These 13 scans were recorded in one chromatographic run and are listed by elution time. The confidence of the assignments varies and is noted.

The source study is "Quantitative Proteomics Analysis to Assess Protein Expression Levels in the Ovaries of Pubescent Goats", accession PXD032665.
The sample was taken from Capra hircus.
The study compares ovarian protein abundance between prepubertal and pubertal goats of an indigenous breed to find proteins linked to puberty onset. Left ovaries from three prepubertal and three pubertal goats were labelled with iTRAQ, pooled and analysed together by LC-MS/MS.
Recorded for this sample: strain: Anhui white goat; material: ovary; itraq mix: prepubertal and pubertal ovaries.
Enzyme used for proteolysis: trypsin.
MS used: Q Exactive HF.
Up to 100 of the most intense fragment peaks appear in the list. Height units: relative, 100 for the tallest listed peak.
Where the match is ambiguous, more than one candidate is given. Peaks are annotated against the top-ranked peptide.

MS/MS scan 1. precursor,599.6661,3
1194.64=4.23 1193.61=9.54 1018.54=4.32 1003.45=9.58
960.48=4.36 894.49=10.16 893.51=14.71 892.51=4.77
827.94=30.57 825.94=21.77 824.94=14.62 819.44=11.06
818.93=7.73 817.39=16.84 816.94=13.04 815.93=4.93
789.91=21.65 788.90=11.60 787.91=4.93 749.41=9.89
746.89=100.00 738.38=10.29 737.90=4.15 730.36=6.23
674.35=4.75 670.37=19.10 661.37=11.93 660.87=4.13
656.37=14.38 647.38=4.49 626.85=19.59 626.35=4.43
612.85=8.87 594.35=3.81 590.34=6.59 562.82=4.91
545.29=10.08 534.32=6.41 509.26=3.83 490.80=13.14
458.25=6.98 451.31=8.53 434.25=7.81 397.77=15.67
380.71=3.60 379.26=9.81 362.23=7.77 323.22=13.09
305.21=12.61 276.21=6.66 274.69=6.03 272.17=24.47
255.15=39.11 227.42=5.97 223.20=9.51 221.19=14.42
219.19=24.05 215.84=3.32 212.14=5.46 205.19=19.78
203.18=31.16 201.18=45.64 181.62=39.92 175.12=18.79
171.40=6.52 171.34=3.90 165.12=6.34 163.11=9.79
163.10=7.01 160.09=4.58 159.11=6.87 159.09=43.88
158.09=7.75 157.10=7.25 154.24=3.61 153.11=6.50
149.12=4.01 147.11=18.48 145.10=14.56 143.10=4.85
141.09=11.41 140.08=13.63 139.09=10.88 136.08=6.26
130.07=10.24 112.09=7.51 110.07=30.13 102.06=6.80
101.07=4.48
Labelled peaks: 175.12 is y1 +R, 272.17 is y2 +P, 458.25 is y3 +W, 545.29 is y4 +S, 730.36 is y6 +GQ, 817.39 is y7 +S, 1003.45 is y8 +E[Carbamidomethyl], 397.77 is b2^2 +[iTRAQ8plex]-K[iTRAQ8plex]G, 490.80 is b3^2 +E[Carbamidomethyl], 534.32 is b4^2 +S, 562.82 is b5^2 +G, 626.85 is b6^2 +Q, 670.37 is b7^2 +S, 158.09 is y1-NH3, 255.15 is y2-NH3, 661.37 is b7-H2O^2, 101.07 is imm(Q), 112.09 is imm(R-NH3), 159.09 is imm(W)
First choice: [iTRAQ8plex]-K[iTRAQ8plex]GE[Carbamidomethyl]SGQSWPR
Assignment confidence: 90%
Calculated monoisotopic mass: 1795.9791 Da; Bond coverage: 8 of 9; Neutral mass: 1795.976 Da

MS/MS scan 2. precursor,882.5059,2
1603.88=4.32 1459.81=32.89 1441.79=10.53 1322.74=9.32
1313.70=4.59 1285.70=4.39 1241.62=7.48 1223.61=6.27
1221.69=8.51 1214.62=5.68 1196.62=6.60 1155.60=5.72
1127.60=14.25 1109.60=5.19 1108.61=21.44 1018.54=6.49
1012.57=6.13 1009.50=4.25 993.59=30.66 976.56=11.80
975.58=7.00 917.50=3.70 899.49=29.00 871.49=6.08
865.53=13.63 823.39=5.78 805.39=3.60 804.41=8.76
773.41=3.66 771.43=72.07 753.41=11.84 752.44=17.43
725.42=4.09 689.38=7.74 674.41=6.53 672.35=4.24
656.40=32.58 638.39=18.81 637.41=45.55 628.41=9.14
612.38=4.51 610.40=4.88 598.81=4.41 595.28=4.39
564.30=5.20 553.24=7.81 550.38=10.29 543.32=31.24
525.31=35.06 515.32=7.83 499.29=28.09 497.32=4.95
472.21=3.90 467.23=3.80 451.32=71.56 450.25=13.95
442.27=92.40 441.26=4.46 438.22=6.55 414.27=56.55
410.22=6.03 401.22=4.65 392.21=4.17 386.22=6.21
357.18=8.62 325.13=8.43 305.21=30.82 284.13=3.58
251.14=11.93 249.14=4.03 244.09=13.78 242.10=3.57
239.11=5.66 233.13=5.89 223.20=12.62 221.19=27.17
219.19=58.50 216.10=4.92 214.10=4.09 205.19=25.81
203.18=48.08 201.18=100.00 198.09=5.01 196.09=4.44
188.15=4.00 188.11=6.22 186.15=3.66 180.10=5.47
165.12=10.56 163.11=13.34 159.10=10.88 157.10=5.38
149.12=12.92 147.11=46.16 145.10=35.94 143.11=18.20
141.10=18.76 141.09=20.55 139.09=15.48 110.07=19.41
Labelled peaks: 451.32 is y1 +K[iTRAQ8plex], 550.38 is y2 +V, 637.41 is y3 +S, 752.44 is y4 +D, 865.53 is y5 +I, 993.59 is y6 +Q, 1108.61 is y7 +N[Deamidated], 1221.69 is y8 +L, 1322.74 is y9 +T, 442.27 is b1 +[iTRAQ8plex]-H, 543.32 is b2 +T, 656.40 is b3 +L, 771.43 is b4 +N[Deamidated], 899.49 is b5 +Q, 450.25 is b5^2, 1012.57 is b6 +I, 1127.60 is b7 +D, 564.30 is b7^2, 1214.62 is b8 +S, 1313.70 is b9 +V, 975.58 is y6-H2O, 976.56 is y6-NH3, 525.31 is b2-H2O, 638.39 is b3-H2O, 753.41 is b4-H2O, 1196.62 is b8-H2O, 598.81 is b8-H2O^2, 414.27 is a1, 515.32 is a2, 628.41 is a3, 871.49 is a5, 1285.70 is a9, 216.10 is internal-N[Deamidated]Q-CO, 244.09 is internal-N[Deamidated]Q, 357.18 is internal-LN[Deamidated]Q, 472.21 is internal-N[Deamidated]QID, 110.07 is imm(H), 305.21 is intact tag
First choice: [iTRAQ8plex]-HTLN[Deamidated]QIDSVK[iTRAQ8plex]
Assignment confidence: 99%
Calculated monoisotopic mass: 1763.0039 Da; Bond coverage: 9 of 9; Neutral mass: 1762.997 Da

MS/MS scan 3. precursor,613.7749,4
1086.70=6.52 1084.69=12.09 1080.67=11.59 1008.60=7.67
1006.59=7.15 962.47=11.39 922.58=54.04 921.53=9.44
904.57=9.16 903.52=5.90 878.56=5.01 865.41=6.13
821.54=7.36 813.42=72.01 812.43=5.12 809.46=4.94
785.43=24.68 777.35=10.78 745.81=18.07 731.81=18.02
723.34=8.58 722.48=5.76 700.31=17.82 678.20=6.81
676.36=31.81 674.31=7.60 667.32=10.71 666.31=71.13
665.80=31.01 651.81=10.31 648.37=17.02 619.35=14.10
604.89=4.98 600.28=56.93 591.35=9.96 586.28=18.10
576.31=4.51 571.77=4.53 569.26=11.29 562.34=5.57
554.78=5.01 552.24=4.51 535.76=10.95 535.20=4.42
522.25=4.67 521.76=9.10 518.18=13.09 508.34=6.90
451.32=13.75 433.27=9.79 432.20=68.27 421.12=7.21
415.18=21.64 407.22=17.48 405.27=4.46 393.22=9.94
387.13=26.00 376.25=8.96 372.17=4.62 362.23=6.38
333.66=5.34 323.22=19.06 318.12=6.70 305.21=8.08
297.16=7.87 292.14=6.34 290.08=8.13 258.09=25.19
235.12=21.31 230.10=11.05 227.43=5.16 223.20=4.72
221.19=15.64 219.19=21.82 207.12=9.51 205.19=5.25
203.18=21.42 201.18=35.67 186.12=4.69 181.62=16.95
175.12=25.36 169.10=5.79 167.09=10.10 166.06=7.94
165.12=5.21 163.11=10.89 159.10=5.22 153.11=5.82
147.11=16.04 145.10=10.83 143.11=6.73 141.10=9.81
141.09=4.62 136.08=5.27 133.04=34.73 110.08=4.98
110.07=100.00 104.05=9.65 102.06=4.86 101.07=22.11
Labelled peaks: 175.12 is y1 +R, 432.20 is y3 +PC[Carbamidomethyl], 569.26 is y4 +H, 666.31 is y5 +P, 333.66 is y5^2, 865.41 is y7 +AQ, 962.47 is y8 +P, 376.25 is b1 +[iTRAQ8plex]-A, 619.35 is b3 +WG, 813.42 is b4 +H[Carbamidomethyl], 407.22 is b4^2, 535.76 is b6^2 +PC[Carbamidomethyl], 600.28 is b7^2 +E, 665.80 is b8^2 +M, 745.81 is b9^2 +C[Carbamidomethyl], 674.31 is b14^3, 318.12 is y2-NH3, 415.18 is y3-NH3, 552.24 is y4-NH3, 777.35 is y6-NH3, 591.35 is a3, 785.43 is a4, 141.10 is internal-PA-CO, 169.10 is internal-PA, 207.12 is internal-PH-CO, 230.10 is internal-PC[Carbamidomethyl]-CO, 235.12 is internal-PH, 258.09 is internal-PC[Carbamidomethyl], 290.08 is internal-C[Carbamidomethyl]E, 292.14 is internal-H[Carbamidomethyl]P, 387.13 is internal-PC[Carbamidomethyl]E, 421.12 is internal-C[Carbamidomethyl]EM, 678.20 is internal-PC[Carbamidomethyl]EMC[Carbamidomethyl], 101.07 is imm(Q), 102.06 is imm(E), 104.05 is imm(M), 110.07 is imm(H), 133.04 is imm(C(cam)), 305.21 is intact tag
First choice: [iTRAQ8plex]-AWGH[Carbamidomethyl]PC[Carbamidomethyl]EMC[Carbamidomethyl]PAQPHPC[Carbamidomethyl]R
Assignment confidence: 40%
Not ruled out: something else, probability 60%
Neutral mass: 2451.070 Da

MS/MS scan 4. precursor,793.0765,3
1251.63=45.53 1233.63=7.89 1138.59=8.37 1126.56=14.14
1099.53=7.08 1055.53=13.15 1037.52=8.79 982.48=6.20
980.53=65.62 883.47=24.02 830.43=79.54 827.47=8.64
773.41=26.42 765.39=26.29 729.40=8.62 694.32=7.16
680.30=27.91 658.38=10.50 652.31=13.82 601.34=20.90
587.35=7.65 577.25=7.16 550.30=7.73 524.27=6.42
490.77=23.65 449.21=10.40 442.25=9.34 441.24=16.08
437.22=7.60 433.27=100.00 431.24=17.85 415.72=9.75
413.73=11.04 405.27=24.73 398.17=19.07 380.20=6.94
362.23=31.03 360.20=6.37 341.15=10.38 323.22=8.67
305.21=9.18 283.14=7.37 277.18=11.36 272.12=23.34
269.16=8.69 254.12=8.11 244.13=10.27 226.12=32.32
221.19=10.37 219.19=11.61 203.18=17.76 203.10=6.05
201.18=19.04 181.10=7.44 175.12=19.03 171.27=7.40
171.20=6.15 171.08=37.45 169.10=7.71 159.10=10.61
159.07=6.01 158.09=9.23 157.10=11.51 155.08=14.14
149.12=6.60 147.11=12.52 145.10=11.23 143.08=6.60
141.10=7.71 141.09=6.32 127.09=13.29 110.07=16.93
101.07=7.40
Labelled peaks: 175.12 is y1 +R, 360.20 is y3 +GQ, 431.24 is y4 +A, 601.34 is y6 +GI, 729.40 is y7 +Q, 413.73 is y8^2 +P, 883.47 is y9 +G, 442.25 is y9^2, 980.53 is y10 +P, 490.77 is y10^2, 1138.59 is y12 +GT, 1251.63 is y13 +P[Oxidation], 362.23 is b1 +[iTRAQ8plex]-G, 433.27 is b2 +A, 587.35 is b4 +PG, 658.38 is b5 +A, 773.41 is b6 +D, 830.43 is b7 +G, 1055.53 is b10 +PAG, 1126.56 is b11 +A, 158.09 is y1-NH3, 1233.63 is y13-H2O, 765.39 is y17-H2O^2, 1037.52 is b10-H2O, 405.27 is a2, 127.09 is internal-PG-CO, 143.08 is internal-P[Oxidation]G-CO, 155.08 is internal-PG, 159.07 is internal-GT, 169.10 is internal-AP, 171.08 is internal-P[Oxidation]G, 226.12 is internal-PQ, 272.12 is internal-P[Oxidation]GT, 283.14 is internal-GPQ, 341.15 is internal-PGAD, 398.17 is internal-PGADG, 437.22 is internal-PGPQG, 550.30 is internal-PGPQGI, 101.07 is imm(Q)
First choice: [iTRAQ8plex]-GAPGADGPAGAP[Oxidation]GTPGPQGIAGQR
Assignment confidence: 90%
Calculated monoisotopic mass: 2376.2089 Da; Bond coverage: 17 of 23; Neutral mass: 2376.208 Da

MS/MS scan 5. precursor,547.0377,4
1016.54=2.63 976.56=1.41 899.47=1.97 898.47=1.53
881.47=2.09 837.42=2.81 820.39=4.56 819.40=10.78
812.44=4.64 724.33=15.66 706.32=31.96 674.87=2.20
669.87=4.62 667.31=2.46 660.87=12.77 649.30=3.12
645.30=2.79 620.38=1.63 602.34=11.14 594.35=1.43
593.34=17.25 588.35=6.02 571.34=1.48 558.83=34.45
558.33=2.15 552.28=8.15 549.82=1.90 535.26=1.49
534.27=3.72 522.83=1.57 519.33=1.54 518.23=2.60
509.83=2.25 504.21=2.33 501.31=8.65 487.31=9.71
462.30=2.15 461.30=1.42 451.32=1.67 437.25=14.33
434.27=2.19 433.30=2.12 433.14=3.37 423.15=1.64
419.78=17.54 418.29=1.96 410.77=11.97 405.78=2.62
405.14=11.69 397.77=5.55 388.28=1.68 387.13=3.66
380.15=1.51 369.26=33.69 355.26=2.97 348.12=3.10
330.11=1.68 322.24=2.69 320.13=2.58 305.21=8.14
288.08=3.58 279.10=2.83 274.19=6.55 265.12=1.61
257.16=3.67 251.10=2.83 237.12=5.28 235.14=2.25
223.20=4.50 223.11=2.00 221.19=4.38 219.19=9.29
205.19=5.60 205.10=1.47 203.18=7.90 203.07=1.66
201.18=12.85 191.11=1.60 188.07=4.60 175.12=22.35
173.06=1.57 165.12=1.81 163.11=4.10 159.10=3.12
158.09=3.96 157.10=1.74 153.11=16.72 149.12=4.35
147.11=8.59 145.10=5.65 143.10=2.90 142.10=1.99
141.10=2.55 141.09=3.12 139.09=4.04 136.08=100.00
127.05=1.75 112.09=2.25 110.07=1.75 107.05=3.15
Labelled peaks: no ion series assigned
First choice: unknown
Neutral mass: 2184.122 Da

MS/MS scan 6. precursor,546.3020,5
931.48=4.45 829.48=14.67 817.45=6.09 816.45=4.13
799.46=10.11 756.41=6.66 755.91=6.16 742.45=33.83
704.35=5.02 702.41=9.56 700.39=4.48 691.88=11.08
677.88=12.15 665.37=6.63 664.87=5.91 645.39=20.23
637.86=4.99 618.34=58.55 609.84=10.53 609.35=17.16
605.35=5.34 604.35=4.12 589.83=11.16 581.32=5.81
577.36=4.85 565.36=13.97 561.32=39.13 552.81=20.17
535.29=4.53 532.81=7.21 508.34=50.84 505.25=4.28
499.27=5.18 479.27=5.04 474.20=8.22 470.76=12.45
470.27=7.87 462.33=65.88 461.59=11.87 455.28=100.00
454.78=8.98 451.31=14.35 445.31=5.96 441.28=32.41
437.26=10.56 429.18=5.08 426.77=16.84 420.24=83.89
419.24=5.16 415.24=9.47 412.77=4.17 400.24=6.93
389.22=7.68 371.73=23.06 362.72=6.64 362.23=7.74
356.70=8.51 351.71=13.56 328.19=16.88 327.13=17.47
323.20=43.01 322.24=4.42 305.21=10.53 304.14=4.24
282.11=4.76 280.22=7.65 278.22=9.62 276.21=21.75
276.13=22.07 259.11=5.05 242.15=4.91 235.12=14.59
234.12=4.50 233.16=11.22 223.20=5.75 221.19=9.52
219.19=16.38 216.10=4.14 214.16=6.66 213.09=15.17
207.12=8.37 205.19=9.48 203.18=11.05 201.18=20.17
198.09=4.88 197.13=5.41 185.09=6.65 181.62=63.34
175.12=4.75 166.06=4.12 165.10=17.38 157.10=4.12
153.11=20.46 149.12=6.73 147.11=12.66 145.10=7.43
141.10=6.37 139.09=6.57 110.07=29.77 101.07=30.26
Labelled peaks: 451.31 is y1 +K[iTRAQ8plex], 508.34 is y2 +G, 645.39 is y3 +H, 323.20 is y3^2, 742.45 is y4 +P, 371.73 is y4^2, 829.48 is y5 +S, 415.24 is y5^2, 479.27 is y6^2 +Q, 552.81 is y7^2 +F, 609.35 is y8^2 +L, 420.24 is b1 +[iTRAQ8plex]-D, 426.77 is b2^2 +K[iTRAQ8plex], 561.32 is b4^2 +PD[Carbamidomethyl], 618.34 is b5^2 +N, 691.88 is b6^2 +F, 755.91 is b7^2 +Q, 470.27 is y6-H2O^2, 470.76 is y6-NH3^2, 664.87 is y9-NH3^2, 389.22 is internal-FQL, 702.41 is internal-K[iTRAQ8plex]PD[Carbamidomethyl], 816.45 is internal-K[iTRAQ8plex]PD[Carbamidomethyl]N, 101.07 is imm(Q), 110.07 is imm(H), 305.21 is intact tag, 665.37 is y9-NH3^2 M+1
First choice: [iTRAQ8plex]-DK[iTRAQ8plex]PD[Carbamidomethyl]NFQLFQSPHGK[iTRAQ8plex]
Assignment confidence: 70%
Not ruled out: something else, probability 30%
Neutral mass: 2726.474 Da

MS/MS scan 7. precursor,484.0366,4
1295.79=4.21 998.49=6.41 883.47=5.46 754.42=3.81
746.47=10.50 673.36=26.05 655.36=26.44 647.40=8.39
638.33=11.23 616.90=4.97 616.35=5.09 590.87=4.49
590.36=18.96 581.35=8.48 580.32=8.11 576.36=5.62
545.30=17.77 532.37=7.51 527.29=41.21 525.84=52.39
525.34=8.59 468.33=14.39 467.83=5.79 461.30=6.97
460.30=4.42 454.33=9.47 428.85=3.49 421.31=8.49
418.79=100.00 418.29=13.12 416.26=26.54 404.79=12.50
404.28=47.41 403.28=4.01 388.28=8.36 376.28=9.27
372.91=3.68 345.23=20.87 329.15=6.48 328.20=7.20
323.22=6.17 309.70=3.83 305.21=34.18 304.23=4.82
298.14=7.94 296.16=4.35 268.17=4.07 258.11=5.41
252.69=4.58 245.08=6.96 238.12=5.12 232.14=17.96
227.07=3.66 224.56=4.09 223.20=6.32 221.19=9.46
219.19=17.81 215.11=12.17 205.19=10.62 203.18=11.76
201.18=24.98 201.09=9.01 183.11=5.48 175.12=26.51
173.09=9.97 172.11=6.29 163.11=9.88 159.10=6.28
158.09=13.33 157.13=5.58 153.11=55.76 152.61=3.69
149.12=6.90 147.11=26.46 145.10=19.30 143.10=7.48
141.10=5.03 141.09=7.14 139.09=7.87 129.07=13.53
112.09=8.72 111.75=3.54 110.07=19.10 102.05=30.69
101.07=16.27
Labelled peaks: no ion series assigned
First choice: none found
Neutral mass: 1932.117 Da

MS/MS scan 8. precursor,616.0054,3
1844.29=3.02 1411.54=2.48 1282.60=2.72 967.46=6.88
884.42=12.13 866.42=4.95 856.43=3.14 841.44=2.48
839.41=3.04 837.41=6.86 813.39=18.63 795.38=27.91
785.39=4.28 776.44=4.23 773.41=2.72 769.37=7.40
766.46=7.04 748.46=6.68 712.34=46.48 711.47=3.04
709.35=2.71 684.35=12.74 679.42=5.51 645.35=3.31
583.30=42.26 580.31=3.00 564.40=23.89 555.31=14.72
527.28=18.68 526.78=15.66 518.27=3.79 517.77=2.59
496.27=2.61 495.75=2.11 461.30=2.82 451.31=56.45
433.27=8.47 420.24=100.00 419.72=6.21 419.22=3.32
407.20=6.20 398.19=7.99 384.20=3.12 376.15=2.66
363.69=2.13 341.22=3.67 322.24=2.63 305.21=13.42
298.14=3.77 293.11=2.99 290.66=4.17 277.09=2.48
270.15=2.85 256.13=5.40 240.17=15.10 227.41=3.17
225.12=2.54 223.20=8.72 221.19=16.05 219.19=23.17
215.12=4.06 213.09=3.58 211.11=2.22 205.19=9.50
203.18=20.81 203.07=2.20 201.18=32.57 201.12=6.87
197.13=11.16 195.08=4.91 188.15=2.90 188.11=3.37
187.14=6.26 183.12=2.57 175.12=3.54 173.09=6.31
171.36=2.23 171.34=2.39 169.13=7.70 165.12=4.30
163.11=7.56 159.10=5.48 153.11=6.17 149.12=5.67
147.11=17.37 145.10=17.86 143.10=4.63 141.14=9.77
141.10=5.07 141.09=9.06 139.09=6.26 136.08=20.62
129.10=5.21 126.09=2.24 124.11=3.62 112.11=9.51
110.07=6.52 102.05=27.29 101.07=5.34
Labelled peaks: no ion series assigned
First choice: no peptide assigned
Neutral mass: 1844.994 Da

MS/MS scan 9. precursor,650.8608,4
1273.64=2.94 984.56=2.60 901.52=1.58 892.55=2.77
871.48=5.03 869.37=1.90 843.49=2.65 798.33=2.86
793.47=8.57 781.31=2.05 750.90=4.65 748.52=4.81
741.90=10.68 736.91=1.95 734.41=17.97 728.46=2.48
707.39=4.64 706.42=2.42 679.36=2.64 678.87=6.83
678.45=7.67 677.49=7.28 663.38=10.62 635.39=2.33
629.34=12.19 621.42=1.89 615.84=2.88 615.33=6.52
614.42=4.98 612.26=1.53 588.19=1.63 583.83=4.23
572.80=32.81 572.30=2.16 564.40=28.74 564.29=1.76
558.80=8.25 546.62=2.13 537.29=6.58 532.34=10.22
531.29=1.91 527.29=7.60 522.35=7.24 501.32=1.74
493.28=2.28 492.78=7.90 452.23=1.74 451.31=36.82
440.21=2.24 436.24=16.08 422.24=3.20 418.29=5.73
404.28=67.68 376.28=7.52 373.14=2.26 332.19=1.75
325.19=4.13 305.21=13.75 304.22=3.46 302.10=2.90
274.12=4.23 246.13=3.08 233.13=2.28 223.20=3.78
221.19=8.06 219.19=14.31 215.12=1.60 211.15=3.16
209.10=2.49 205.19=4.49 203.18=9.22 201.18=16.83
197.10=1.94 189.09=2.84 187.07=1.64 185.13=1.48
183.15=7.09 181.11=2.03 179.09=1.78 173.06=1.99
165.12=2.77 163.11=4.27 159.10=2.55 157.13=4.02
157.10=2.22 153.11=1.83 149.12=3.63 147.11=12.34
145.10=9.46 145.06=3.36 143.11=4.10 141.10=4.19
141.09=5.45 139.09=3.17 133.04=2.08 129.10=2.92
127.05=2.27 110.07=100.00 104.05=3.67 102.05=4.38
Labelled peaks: 451.31 is y1 +K[iTRAQ8plex], 522.35 is y2 +A, 621.42 is y3 +V, 793.47 is y5 +N[Deamidated]G, 892.55 is y6 +V, 418.29 is b1 +[iTRAQ8plex]-I, 532.34 is b2 +N, 663.38 is b3 +M, 734.41 is b4 +A, 871.48 is b5 +H, 436.24 is b5^2, 984.56 is b6 +L, 492.78 is b6^2, 572.80 is b7^2 +C[Carbamidomethyl], 629.34 is b8^2 +I, 678.87 is b9^2 +V, 707.39 is b10^2 +G, 750.90 is b11^2 +S, 546.62 is b12^3 +H, 564.29 is b7-NH3^2, 741.90 is b11-H2O^2, 635.39 is a3, 706.42 is a4, 127.05 is internal-GS-H2O, 129.10 is internal-VG-CO, 145.06 is internal-GS, 157.10 is internal-VG, 173.06 is internal-N[Deamidated]G, 181.11 is internal-AH-CO, 209.10 is internal-AH, 104.05 is imm(M), 110.07 is imm(H), 133.04 is imm(C(cam))
First choice: [iTRAQ8plex]-INMAHLC[Carbamidomethyl]IVGSHAVN[Deamidated]GVAK[iTRAQ8plex]
Assignment confidence: 90%
Calculated monoisotopic mass: 2599.4188 Da; Bond coverage: 17 of 18; Neutral mass: 2599.414 Da

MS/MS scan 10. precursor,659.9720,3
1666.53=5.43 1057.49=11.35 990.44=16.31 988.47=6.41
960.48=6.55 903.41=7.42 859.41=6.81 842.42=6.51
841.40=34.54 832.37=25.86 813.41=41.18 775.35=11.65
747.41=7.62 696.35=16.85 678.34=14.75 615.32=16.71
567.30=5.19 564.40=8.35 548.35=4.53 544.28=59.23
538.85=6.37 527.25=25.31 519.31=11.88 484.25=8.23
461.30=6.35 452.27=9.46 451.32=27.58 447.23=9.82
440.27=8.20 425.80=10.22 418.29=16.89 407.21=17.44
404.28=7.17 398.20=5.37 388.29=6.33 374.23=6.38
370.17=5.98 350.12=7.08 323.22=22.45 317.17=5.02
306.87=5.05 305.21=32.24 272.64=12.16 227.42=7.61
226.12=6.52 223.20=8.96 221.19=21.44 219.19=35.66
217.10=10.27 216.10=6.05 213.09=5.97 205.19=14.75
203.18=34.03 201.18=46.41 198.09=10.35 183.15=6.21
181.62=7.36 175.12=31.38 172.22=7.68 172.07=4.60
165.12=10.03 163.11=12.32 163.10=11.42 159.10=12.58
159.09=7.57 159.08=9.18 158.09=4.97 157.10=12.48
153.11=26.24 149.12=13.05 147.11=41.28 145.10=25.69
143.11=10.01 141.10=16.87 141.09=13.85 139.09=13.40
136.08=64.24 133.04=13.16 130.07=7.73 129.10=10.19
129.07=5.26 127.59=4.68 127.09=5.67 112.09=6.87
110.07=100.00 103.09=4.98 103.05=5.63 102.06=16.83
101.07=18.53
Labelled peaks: no ion series assigned
First choice: no reliable match
Neutral mass: 1976.894 Da

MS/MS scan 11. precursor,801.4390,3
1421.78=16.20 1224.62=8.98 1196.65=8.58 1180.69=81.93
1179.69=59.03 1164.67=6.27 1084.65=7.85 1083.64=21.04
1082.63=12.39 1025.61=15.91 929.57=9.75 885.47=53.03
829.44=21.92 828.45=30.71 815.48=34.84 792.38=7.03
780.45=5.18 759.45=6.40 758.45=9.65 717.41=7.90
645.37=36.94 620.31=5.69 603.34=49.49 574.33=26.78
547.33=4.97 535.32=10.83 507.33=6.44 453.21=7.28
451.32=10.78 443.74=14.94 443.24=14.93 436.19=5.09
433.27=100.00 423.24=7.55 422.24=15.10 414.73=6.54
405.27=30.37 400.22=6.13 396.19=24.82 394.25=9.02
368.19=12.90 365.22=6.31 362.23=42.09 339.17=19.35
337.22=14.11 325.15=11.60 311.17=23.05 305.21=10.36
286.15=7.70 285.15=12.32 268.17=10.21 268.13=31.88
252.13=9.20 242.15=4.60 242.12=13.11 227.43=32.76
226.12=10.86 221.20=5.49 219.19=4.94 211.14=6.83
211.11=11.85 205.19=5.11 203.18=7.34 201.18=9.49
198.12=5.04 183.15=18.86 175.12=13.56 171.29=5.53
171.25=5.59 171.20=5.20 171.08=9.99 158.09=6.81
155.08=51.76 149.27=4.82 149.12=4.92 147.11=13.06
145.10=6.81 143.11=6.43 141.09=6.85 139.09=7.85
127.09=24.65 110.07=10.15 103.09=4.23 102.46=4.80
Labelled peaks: 175.12 is y1 +R, 574.33 is y6, 645.37 is y7 +A, 758.45 is y8 +I, 815.48 is y9 +G, 1025.61 is y11 +PL, 1082.63 is y12 +G, 1179.69 is y13 +P, 362.23 is b1 +[iTRAQ8plex]-G, 433.27 is b2 +A, 603.34 is b4 +P[Oxidation]G, 828.45 is b6 +PQ, 885.47 is b7 +G, 158.09 is y1-NH3, 286.15 is y3-NH3, 405.27 is a2, 242.12 is internal-AP[Oxidation]G, 242.15 is internal-GIA, 252.13 is internal-PGP, 268.13 is internal-P[Oxidation]GP, 268.17 is internal-GPL, 325.15 is internal-GPP[Oxidation]G, 339.17 is internal-AP[Oxidation]GP, 365.22 is internal-PGPL, 396.19 is internal-P[Oxidation]GPQ, 422.24 is internal-PGPLG, 535.32 is internal-PGPLGI, 305.21 is intact tag, 1180.69 is y13 M+1
First choice: [iTRAQ8plex]-GAP[Oxidation]GPQGPP[Oxidation]GAPGPLGIAGLTGAR
Assignment confidence: 65%
Not ruled out: something else, probability 35%
Neutral mass: 2401.295 Da

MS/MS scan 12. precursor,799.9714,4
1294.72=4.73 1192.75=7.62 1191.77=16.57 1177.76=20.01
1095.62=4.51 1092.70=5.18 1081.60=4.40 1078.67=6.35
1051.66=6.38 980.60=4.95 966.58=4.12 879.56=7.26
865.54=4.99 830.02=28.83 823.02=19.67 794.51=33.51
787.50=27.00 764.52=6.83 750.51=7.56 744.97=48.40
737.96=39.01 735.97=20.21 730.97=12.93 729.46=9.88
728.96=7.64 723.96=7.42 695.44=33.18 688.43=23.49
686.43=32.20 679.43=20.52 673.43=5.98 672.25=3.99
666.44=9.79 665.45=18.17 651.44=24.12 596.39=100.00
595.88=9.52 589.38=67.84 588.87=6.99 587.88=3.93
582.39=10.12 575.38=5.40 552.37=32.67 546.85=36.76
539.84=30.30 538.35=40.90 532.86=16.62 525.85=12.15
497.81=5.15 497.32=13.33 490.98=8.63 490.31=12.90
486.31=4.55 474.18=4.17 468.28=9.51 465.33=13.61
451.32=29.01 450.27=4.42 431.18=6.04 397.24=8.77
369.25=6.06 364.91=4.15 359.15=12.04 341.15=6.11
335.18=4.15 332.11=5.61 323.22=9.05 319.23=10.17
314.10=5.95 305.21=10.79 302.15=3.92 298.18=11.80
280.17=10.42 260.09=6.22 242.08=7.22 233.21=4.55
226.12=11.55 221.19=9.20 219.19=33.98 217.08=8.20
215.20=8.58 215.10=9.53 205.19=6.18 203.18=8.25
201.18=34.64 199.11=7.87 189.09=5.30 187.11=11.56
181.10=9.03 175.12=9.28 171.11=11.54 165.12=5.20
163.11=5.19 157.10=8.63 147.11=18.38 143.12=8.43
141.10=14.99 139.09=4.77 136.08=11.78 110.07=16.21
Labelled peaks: no ion series assigned
First choice: unidentified
Neutral mass: 3195.856 Da

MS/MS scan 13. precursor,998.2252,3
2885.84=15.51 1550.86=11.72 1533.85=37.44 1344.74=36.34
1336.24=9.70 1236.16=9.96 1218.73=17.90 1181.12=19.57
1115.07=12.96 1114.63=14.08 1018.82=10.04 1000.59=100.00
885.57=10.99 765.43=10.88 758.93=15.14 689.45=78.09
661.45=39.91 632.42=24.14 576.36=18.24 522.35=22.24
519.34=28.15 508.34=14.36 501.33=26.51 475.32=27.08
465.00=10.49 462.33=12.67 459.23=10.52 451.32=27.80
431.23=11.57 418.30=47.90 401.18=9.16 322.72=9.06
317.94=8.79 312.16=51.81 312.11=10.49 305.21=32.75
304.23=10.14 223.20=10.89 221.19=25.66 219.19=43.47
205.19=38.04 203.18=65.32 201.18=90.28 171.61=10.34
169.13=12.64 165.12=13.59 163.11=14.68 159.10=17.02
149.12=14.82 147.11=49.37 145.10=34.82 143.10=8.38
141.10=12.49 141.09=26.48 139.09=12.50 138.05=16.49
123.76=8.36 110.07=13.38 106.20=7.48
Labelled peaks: no ion series assigned
First choice: unidentified
Neutral mass: 2991.654 Da